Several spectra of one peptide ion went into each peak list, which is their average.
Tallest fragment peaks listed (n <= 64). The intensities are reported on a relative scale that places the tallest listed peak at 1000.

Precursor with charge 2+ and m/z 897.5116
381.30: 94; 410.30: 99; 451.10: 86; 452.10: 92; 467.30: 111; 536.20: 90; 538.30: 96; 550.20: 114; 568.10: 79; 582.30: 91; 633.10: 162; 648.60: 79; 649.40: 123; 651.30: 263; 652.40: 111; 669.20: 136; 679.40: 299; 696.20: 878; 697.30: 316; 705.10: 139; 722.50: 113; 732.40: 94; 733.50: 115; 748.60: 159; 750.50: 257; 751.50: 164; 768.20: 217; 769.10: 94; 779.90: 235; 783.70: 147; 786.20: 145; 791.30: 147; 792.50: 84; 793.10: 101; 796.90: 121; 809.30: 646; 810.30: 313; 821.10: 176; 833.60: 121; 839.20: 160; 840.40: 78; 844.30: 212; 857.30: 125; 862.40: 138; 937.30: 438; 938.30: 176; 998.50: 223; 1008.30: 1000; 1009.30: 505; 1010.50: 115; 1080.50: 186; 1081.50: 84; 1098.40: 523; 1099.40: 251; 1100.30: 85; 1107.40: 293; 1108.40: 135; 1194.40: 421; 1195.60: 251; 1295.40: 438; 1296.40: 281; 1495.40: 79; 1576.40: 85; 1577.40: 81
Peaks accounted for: 452.10 [y4], 696.20 [y6 +PF], 809.30 [y7 +L], 937.30 [y8 +K], 1008.30 [y9 +A], 1107.40 [y10 +V], 1194.40 [y11 +S], 1295.40 [y12 +T], 648.60 [y12++], 1495.40 [y14 +SL], 783.70 [y15++ +A], 833.60 [y16++ +V], 786.20 [b9], 857.30 [b10 +A], 1098.40 [b12 +KL], 791.30 [y7-H2O], 669.20 [b8-H2O], 768.20 [b9-H2O], 839.20 [b10-H2O], 1080.50 [b12-H2O], 697.30 [y6 M+1], 769.10 [b9-H2O M+1], 810.30 [y7 M+1], 938.30 [y8 M+1], 1009.30 [y9 M+1], 1081.50 [b12-H2O M+1], 1099.40 [b12 M+1], 1108.40 [y10 M+1], 1296.40 [y12 M+1]
What it could be:
- GAVASLTSVAKLPFAYAK, almost certain, 99%
PTMs: none
Explained intensity: 63%
Bonds covered: 11 of 17
From protein: Formate acetyltransferase 1 (pflB, P09373)
Protein positions: 644-661

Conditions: The sample derives from Escherichia coli. Fragmentation: CID. Low-resolution MS/MS; allow 0.5 m/z on fragment masses.